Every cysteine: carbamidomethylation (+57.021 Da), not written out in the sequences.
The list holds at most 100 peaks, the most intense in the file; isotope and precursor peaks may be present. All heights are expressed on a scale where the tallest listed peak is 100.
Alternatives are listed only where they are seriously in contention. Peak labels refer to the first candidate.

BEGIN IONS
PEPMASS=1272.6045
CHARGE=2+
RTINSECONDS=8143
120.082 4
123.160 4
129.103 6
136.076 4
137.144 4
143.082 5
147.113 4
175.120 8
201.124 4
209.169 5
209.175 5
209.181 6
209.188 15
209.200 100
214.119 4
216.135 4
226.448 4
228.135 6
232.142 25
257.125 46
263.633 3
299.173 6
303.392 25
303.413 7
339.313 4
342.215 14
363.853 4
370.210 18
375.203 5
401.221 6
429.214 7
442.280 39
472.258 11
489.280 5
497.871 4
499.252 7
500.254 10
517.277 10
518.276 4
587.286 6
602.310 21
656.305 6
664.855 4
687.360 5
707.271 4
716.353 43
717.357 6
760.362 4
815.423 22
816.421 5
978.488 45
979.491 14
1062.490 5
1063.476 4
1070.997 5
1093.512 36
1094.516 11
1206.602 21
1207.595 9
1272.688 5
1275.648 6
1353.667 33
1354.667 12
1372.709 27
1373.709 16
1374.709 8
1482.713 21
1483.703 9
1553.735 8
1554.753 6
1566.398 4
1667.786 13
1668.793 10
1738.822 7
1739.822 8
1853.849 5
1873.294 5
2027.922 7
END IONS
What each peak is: immonium F (120.082) | immonium Y (136.076) | b_2 (143.082) | y_1 (175.120) | int(VN) (214.119) | int(NL) (228.135) | y_2 (232.142) | b_3 (257.125) | int(ANL) (299.173) | a_4 (342.215) | b_4 (370.210) | int(NLF) (375.203) | y_4 (442.280) | b_5-NH3 (500.254) | b_5 (517.277) | b_5 M+1 (518.276) | b_6-NH3 (587.286) | y_5 (602.310) | y_6 (716.353) | y_6 M+1 (717.357) | y_7 (815.423) | y_7 M+1 (816.421) | y_8 (978.488) | y_8 M+1 (979.491) | b_11 (1062.490) | y_9 (1093.512) | y_9 M+1 (1094.516) | y_10 (1206.602) | y_11 (1353.667) | y_11 M+1 (1354.667) | y_12 (1482.713) | y_12 M+1 (1483.703) | y_13 (1553.735) | y_14 (1667.786) | y_14 M+1 (1668.793) | y_15 (1738.822) | y_15 M+1 (1739.822) | y_16 (1853.849) | y_18 (2027.922)
Rank 1: AANLFSSDANAEFLDYVNCPIGR
Conf.: 99%
Mass error: +7.6 ppm
Matched intensity: 61%
Cleavages seen: 19 of 22
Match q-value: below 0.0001
Measured neutral mass: 2543.194 Da
Stretches of unproven order: P20-I21

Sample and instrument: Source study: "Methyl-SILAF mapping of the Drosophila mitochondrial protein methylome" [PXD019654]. Organism of origin: Drosophila melanogaster. The peptides come from proteins digested with trypsin. Spectra were acquired by HCD fragmentation.